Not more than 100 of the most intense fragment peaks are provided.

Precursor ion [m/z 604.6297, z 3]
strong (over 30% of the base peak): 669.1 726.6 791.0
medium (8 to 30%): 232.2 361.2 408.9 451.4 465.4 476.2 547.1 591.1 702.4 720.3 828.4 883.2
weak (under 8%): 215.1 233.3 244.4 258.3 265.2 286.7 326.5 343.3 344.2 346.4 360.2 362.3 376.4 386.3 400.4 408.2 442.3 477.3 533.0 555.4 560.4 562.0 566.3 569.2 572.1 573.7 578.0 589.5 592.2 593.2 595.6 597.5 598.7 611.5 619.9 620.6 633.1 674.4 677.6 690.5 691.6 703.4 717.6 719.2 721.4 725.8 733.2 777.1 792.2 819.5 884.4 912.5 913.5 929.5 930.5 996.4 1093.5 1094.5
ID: [TMT6plex]-REGFPLYEDDEGR
Probability correct: 0.99
Modifications: a TMT 6/10/11-plex tag on the N-terminus
Share of listed intensity explained: 79%
Bonds covered: 11 of 12
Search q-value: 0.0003
Source protein: Partitioning defective 3 homolog B (PARD3B, Q8TEW8)
Protein's organism: Homo sapiens
Neutral mass: 1810.867 Da
Fragment assignments: b10^2+ 726.6, b11^2+ 791.0, b9^2+ 669.1, y3 361.2, b7^2+ or y9^2+ 547.1, b6^2+ 465.4, y2 232.2, y7 883.2, y4 476.2, b5^2+ 408.9, y6 720.3, b4-NH3 702.4, y5 591.1, b12^2+ 819.5, b3 572.1, y7 M+1 884.4, b4 719.2, b8^2+ 611.5, b4^2+ 360.2, parent-H2O^3+ 598.7, b6 929.5, y9 1093.5, b6-NH3 912.5, y3 M+1 362.3, b1 386.3, y4 M+1 477.3, y8 996.4, b4-NH3 M+1 703.4, y3-H2O 343.3, y5 M+1 592.2, y6 M+1 721.4, y9 M+1 1094.5, b6 M+1 930.5, b6-NH3 M+1 913.5

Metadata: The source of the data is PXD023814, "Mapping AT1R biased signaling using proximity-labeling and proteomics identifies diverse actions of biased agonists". Biological source: Homo sapiens. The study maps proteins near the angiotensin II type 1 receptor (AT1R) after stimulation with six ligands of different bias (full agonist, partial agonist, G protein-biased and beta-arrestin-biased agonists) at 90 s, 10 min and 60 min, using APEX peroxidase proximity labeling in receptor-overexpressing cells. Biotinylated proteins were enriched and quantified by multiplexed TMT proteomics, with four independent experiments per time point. Conditions of this sample: material: cells (streptavidin-enriched proximity-labeled proteins); genotype: doxycycline-inducible AT1R-APEX overexpression; extract: biotin-streptavidin enrichment; method: TMT multiplexed labeling, Orbitrap. Digestion protease: trypsin. Fragmentation: CID. Fragments were measured at unit resolution, so match them within 0.5 m/z.